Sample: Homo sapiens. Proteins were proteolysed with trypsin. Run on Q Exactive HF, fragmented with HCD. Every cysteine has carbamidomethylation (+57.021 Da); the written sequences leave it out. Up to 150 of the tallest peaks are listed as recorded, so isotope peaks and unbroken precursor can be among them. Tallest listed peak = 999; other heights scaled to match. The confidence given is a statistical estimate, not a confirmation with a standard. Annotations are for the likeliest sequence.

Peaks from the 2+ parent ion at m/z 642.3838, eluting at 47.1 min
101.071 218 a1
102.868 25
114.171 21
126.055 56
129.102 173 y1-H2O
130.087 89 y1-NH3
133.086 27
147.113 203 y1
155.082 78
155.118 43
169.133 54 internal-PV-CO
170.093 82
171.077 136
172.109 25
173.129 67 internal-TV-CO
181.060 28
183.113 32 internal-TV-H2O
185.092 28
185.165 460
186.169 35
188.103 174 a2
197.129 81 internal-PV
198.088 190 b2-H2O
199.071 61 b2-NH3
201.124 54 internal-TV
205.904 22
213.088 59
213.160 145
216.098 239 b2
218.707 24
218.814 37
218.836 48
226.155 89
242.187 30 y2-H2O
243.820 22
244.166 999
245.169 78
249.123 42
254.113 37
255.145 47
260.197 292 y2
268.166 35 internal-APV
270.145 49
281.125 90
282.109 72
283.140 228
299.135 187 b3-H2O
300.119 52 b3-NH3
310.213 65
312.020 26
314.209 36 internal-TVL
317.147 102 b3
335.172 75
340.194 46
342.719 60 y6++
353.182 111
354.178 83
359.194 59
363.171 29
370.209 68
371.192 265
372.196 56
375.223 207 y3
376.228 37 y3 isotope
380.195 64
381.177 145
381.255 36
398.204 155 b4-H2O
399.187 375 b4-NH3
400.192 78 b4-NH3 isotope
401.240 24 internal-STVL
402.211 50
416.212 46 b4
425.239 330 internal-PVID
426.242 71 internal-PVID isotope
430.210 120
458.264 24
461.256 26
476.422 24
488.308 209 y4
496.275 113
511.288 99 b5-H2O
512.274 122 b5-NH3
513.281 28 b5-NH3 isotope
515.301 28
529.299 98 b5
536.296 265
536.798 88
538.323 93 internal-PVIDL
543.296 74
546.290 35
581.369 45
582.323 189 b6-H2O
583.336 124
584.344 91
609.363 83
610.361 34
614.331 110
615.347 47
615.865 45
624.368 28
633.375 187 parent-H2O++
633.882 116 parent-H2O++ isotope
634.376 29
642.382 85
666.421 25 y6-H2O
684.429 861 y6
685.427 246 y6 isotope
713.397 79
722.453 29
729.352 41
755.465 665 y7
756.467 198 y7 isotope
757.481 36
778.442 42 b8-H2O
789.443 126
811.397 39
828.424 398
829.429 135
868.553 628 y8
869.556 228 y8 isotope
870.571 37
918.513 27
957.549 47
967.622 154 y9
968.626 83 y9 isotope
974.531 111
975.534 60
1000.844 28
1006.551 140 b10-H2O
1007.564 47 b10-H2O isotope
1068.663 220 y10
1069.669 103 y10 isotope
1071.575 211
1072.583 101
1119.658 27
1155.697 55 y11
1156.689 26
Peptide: QSTVLAPVIDLK, 0.99
Mods: none; Molecular formula: C58H102N14O18; Calculated monoisotopic mass: 1282.7497 Da; Share of listed intensity explained: 54%; Bonds covered: 10 of 11; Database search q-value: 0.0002; Organism: Homo sapiens; Residues whose order the peaks leave open: P7-V8
Probably co-isolated: IVPGQFLAVDPK/2 at m/z 642.37, with b2 = 213.160, y2 = 244.166, b3 = 310.213, y3 = 359.194, y4 = 458.264, y6 = 642.382, y9 = 974.531